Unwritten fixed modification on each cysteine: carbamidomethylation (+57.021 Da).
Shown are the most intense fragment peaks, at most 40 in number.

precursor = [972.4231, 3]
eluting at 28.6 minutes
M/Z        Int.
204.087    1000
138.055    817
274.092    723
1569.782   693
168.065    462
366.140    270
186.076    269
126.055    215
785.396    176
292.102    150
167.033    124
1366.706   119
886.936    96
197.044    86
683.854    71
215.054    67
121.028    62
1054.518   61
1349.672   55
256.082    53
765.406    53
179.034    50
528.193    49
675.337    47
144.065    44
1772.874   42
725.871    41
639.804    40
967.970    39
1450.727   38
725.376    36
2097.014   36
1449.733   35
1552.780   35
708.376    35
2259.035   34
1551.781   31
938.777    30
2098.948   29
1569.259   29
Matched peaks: 708.376: y6 | 765.406: y7 | 1054.518: y10 | 138.055: oxonium HexNAc fragment | 144.065: oxonium HexNAc fragment | 168.065: oxonium HexNAc-2H2O | 186.076: oxonium HexNAc-H2O | 204.087: oxonium HexNAc | 274.092: oxonium NeuAc-H2O | 292.102: oxonium NeuAc | 366.140: oxonium HexHexNAc | 528.193: oxonium Hex2HexNAc | 683.854: Y0++ | 785.396: Y1++ | 886.936: Y2++ | 967.970: Y3++ | 1366.706: Y0 | 1569.782: Y1 | 1772.874: Y2 | 2097.014: Y4 | 2259.035: Y5
Plausible peptides:
1. VVN[Glycan:HexNAc3Hex4NeuAc1]STTGPGEHLR (90%)
Molecular formula: C116H191N23O63 | Calculated mass: 2914.2449 Da | Intensity explained: 83% | Backbone bonds with an ion: 3 of 12 | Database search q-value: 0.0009 | Source protein: Thrombospondin-1 (THBS1, P07996) | Residues: 1065-1077 | Residues the ladder does not order: V1-N3, S4-T6, P8-R13

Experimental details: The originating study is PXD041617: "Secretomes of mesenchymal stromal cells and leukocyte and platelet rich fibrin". Species: Homo sapiens. Cleavage enzyme: trypsin. The instrument in this experiment was LTQ Orbitrap Elite; ions were fragmented by HCD.